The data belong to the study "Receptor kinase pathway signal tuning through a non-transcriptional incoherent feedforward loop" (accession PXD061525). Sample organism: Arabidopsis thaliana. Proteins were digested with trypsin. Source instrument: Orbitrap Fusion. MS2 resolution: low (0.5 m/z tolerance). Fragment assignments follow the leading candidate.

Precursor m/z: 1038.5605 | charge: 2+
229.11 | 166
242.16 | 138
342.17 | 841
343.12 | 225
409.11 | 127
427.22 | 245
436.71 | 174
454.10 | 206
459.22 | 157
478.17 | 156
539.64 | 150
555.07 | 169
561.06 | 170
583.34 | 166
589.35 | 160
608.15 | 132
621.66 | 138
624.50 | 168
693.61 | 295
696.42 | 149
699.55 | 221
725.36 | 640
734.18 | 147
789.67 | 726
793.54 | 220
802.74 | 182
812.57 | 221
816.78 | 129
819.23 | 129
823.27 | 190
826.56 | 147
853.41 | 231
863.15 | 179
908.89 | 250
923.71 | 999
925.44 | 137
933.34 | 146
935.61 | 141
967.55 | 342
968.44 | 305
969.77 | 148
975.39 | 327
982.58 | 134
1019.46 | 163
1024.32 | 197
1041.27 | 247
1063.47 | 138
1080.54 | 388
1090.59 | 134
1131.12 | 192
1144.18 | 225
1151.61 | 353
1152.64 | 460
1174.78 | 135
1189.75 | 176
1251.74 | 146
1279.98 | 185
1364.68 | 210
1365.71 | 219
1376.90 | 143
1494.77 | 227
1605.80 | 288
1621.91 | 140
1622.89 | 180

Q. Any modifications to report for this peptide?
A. No.

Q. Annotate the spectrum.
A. y4 459.22, y6 725.36, y7 853.41, y8 967.55, y9 1080.54, y10 1151.61, y12 1364.68, y14 1621.91, b2 229.11, b3 342.17, b5 583.34, b8 925.44, a4 427.22, y12 M+1 1365.71

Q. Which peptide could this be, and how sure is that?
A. IDLIQENVAINQHEAIQK
Estimated confidence: near certain

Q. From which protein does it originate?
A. protein-synthesizing GTPase (At1g04170, A0A384KBB6), residues 185 to 202; number of other genes with the same peptide: 1.

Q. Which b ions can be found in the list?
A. b2, b3, b5 and b8.

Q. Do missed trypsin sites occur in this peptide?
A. None.

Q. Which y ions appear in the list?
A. y4, y6, y7, y8, y9, y10, y12 and y14.